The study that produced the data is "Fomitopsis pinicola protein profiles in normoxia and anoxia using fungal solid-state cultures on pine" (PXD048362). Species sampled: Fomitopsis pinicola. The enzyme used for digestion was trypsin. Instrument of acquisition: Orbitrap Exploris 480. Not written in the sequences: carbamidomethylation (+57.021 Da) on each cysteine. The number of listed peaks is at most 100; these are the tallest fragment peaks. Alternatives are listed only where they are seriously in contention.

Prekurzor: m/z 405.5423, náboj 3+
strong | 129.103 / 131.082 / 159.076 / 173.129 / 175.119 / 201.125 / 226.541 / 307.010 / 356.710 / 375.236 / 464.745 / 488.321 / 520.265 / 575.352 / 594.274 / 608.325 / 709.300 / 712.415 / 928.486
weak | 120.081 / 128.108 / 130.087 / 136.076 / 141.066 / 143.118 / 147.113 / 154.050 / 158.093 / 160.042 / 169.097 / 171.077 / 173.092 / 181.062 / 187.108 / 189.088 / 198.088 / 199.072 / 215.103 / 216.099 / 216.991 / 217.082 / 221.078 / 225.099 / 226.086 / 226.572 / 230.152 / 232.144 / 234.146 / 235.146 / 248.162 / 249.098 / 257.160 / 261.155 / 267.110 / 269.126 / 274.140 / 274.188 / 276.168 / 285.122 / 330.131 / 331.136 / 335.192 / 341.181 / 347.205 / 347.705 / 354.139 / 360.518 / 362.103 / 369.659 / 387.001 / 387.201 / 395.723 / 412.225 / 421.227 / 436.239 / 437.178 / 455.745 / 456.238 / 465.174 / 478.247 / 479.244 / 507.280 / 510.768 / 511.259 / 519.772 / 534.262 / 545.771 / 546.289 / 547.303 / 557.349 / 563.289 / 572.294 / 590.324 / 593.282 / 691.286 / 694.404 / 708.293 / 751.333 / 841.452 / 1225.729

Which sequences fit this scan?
{"ASQSEHSLTVR": 0.99}

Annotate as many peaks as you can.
{"131.082": "a2", "141.066": "b2-H2O", "158.093": "y1-NH3", "159.076": "b2", "173.129": "int. SL-CO", "175.119": "y1", "189.088": "int. SE-CO", "198.088": "int. SQ-H2O", "199.072": "int. SE-H2O", "201.125": "int. SL", "216.099": "int. SQ", "217.082": "int. SE", "225.099": "int. HS", "249.098": "int. EH-H2O", "257.160": "y2-NH3", "267.110": "int. EH", "269.126": "b3-H2O", "274.188": "y2", "347.705": "y6-H2O^2+", "354.139": "int. SEH", "356.710": "y6^2+", "375.236": "y3", "412.225": "y7-H2O^2+", "421.227": "y7^2+", "455.745": "y8-H2O^2+", "456.238": "y8-NH3^2+", "464.745": "y8^2+", "488.321": "y4", "519.772": "y9-H2O^2+", "520.265": "y9-NH3^2+", "557.349": "y5-H2O", "563.289": "y10-H2O^2+", "572.294": "y10^2+", "575.352": "y5", "694.404": "y6-H2O", "709.300": "b7-H2O", "712.415": "y6", "841.452": "y7", "928.486": "y8"}

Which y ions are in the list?
y1, y2, y3, y4, y5, y6, y7, y8 and y10.

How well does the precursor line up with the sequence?
Using the theoretical m/z of 405.5423, one obtains an error of 0.0 ppm.

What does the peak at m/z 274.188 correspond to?
It is y2 at m/z 274.188: the last 2 residues (VR), charge 1+.